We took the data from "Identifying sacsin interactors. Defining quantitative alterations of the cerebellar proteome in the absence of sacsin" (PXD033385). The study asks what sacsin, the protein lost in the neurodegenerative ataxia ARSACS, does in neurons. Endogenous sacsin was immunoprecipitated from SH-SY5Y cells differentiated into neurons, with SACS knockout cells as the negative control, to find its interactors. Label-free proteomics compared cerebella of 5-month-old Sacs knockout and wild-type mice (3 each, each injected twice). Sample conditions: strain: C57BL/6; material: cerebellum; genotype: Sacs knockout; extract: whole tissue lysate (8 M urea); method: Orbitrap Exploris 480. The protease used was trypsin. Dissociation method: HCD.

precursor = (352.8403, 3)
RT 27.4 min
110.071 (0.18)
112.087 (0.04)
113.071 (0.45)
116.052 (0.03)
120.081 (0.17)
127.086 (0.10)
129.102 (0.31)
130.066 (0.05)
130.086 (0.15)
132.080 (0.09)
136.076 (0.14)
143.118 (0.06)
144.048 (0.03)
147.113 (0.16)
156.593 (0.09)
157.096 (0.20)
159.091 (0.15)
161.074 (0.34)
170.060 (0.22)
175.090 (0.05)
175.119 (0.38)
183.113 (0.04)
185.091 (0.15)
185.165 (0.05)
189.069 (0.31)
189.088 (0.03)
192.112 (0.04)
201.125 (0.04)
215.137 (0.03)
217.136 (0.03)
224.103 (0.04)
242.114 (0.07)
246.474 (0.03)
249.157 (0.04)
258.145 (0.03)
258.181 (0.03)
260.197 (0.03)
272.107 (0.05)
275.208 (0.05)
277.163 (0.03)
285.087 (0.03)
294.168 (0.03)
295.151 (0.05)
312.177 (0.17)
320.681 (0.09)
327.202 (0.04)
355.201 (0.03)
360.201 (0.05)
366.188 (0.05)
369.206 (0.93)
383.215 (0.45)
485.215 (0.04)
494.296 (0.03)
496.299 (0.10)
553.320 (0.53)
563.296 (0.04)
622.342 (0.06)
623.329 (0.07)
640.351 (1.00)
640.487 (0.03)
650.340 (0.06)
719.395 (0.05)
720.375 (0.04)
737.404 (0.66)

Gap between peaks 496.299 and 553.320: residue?
With a residue mass of 57.021, glycine (G) matches the gap of 57.021.

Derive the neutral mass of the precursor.
By the relation M = (m/z − 1.00728) × 3, M is 1055.499 Da.

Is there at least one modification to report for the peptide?
Nope.

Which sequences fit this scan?
MGMPSGLAHR, probability 0.99

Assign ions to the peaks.
y1 175.119
y2 312.177
y2²⁺ 156.593
y3 383.215
y3²⁺ 192.112
y4 496.299
y5 553.320
y5²⁺ 277.163
y6 640.351
y6²⁺ 320.681
y7 737.404
y7²⁺ 369.206
y7³⁺ 246.474
b2 189.069
y2-H2O 294.168
y2-NH3 295.151
y3-NH3 366.188
y6-H2O 622.342
y6-NH3 623.329
y7-H2O 719.395
y7-NH3 720.375
y7-H2O²⁺ 360.201
a2 161.074
internal-PS-CO 157.096
internal-PS 185.091
internal-PSG-H2O 224.103
internal-PSG 242.114
internal-SGL 258.145
internal-PSGLAH 563.296
immonium H 110.071
immonium R-NH3 112.087